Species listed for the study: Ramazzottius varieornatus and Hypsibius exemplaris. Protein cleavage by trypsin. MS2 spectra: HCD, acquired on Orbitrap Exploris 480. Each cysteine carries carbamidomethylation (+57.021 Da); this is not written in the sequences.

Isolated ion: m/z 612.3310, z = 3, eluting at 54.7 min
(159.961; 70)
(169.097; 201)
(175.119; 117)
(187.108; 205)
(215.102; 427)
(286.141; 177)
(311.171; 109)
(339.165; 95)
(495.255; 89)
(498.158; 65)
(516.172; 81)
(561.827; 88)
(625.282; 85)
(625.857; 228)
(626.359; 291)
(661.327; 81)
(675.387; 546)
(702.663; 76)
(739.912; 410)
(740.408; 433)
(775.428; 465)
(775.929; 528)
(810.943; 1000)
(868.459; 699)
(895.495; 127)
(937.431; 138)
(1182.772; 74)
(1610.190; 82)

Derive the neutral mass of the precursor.
Computed: 1833.971 Da. Method: (m/z − 1.00728) × 3.

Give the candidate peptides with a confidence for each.
VDAAEVQARPGEPVQLR (very high, 99%)

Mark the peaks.
y1+ at 175.119, a2+ at 187.108, b2+ at 215.102, b3+ at 286.141, b4-H2O+ at 339.165, y10++ at 561.827, y11++ at 625.857, y11++ isotope at 626.359, y12++ at 675.387, y13++ at 739.912, y13++ isotope at 740.408, y14++ at 775.428, y14++ isotope at 775.929, y15++ at 810.943, y16++ at 868.459, y8+ at 895.495

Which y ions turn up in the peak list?
y1, y8, y10, y11, y12, y13, y14, y15 and y16.

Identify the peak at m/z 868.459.
At m/z 868.459: y16++, corresponding to the last 16 residues (DAAEVQARPGEPVQLR), charge 2+.

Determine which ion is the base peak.
For m/z 810.943, the assignment is y15++: the last 15 residues (AAEVQARPGEPVQLR), charge 2+.

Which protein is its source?
Basement membrane-specific heparan sulfate proteoglycan core protein (RvY_08941-1, A0A1D1VGT7, Ramazzottius varieornatus), residues 2510 to 2526.